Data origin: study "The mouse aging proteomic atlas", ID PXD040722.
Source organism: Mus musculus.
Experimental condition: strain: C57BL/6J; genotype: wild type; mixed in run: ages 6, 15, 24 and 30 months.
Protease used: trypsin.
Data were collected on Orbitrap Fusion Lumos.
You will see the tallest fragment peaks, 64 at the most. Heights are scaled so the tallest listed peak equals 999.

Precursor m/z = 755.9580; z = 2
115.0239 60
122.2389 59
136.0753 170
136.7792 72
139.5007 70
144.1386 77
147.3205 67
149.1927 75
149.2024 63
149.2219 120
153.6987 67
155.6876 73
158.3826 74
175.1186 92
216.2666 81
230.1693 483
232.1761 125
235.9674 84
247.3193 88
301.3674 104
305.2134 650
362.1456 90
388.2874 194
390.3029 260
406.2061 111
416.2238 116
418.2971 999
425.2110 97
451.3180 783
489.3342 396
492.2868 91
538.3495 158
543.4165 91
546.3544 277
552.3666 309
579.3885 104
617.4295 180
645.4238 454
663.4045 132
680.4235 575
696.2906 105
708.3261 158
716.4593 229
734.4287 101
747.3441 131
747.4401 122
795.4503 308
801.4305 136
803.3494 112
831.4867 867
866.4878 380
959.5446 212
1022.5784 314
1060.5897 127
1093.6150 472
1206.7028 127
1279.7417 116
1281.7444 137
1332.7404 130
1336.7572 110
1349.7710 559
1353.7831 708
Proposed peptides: {"(tmtpro)-LAGVADQTK(tmtpro)": 0.99}
Modified residues: a TMTpro tag on the N-terminus and a TMTpro tag on K9; Chemical formula: C54[13C]14H117N13[15N]4O20; From protein: Electrogenic aspartate/glutamate antiporter SLC25A12, mitochondrial (Slc25a12, Q8BH59); Residues: 60-68; Order taken from the database: none
Fragment ions: 305.2134 = intact tag, 390.3029 = a1+, 418.2971 = b1+, 451.3180 = y1+, 489.3342 = b2+, 546.3544 = b3+, 552.3666 = y2+, 617.4295 = a4+, 645.4238 = b4+, 680.4235 = y3+, 716.4593 = b5+, 747.4401 = parent-NH3++, 795.4503 = y4+, 831.4867 = b6+, 866.4878 = y5+, 959.5446 = b7+, 1022.5784 = y7+, 1060.5897 = b8+, 1093.6150 = y8+